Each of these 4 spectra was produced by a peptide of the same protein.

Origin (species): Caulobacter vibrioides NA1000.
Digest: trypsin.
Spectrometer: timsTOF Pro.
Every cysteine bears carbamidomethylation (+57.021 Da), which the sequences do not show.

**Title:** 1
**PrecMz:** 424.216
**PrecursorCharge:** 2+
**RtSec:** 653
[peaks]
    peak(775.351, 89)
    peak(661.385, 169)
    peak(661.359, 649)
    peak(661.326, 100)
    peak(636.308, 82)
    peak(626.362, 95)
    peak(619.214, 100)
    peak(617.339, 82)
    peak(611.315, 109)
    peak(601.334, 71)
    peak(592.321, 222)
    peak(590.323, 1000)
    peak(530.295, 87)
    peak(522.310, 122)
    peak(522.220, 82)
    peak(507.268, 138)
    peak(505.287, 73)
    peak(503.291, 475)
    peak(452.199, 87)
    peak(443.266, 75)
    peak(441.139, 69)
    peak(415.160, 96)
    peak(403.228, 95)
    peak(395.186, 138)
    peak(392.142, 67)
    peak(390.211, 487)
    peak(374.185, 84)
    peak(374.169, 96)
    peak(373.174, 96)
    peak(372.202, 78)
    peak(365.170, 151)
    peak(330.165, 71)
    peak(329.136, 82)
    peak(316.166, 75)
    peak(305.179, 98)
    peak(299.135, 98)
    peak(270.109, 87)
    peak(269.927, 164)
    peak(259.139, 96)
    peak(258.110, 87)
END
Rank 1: GEASLGGTR (prob. 99%)
Peak assignments:
390.21  y4
503.29  y5
590.32  y6
661.36  y7
258.11  b3
259.14  y2-NH3
372.20  y4-H2O

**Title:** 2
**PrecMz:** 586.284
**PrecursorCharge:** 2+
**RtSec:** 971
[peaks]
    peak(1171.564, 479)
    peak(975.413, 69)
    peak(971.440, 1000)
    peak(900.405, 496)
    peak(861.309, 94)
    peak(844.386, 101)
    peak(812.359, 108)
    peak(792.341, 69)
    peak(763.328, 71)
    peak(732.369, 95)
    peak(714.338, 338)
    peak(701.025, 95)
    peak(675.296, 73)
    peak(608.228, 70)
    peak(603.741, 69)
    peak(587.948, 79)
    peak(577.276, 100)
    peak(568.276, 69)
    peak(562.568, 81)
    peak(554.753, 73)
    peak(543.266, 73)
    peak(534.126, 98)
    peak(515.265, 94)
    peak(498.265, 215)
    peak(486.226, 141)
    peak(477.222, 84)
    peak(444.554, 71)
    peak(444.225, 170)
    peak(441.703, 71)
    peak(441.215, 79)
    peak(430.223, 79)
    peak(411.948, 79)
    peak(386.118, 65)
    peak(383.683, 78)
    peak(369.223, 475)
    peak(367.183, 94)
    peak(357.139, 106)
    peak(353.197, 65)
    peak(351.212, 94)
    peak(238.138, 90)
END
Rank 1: SIAGEDTEPPR (prob. 99%)
Peak assignments:
369.22  y3
498.27  y4
714.34  y6
971.44  y9
486.23  y9 2+
351.21  y3-H2O
441.70  y8-H2O 2+
477.22  y9-H2O 2+
577.28  precursor-H2O 2+

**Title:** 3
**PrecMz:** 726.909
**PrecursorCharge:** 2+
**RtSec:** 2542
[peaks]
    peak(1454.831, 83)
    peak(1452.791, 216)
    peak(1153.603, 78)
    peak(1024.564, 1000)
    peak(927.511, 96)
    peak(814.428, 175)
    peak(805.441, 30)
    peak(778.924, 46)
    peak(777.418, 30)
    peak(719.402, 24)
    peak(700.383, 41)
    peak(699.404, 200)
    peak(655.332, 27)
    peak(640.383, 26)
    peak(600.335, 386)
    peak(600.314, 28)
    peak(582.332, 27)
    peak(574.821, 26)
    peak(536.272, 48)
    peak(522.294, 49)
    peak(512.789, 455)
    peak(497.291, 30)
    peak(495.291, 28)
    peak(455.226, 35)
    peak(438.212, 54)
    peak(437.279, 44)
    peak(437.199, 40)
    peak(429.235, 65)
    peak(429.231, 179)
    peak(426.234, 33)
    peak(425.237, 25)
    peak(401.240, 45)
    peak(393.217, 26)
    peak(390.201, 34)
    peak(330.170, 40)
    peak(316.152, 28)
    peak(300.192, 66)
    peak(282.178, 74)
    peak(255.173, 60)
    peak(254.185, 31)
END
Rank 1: VSIEPIDVPLGADK (prob. 90%)
Peak assignments:
390.20  y4
600.34  y6
699.40  y7
814.43  y8
927.51  y9
1024.56  y10
512.79  y10 2+
1153.60  y11
300.19  b3
429.24  b4
316.15  y3-NH3
582.33  y6-H2O
282.18  b3-H2O
401.24  a4
1452.79  precursor
425.24  int(PIDV)
522.29  int(PIDVP)

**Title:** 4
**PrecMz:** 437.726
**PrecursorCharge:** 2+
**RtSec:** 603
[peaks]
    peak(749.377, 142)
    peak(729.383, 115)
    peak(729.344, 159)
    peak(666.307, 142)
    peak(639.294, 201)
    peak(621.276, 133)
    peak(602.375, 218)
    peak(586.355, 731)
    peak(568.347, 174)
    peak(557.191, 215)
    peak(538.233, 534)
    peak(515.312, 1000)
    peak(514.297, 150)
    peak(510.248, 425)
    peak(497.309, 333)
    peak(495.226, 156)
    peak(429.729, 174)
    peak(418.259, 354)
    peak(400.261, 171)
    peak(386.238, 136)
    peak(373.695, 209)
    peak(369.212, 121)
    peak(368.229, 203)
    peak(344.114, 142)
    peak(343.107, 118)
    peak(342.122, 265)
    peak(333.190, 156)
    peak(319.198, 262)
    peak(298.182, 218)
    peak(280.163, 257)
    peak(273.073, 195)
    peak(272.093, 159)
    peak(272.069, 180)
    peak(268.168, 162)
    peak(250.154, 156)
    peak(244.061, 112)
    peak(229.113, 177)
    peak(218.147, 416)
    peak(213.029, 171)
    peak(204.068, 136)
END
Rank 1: QCAPVTAK (prob. 99%)
Peak assignments:
218.15  y2
319.20  y3
418.26  y4
515.31  y5
586.36  y6
373.70  y7 2+
400.26  y4-H2O
497.31  y5-H2O
568.35  y6-H2O
729.34  y7-NH3
272.07  b2-NH3
342.12  b3-H2O
343.11  b3-NH3
538.23  b5-H2O
639.29  b6-H2O
369.21  int(APVT)

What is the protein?
DctA-YdbH superfamily protein (CCNA_03665, A0A0H3CCS4).

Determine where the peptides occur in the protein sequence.
QCAPVTAK (599-606), GEASLGGTR (662-670), VSIEPIDVPLGADK (867-880), SIAGEDTEPPR (1063-1073).

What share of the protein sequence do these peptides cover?
Sequence coverage: 42/1079 residues, 4%.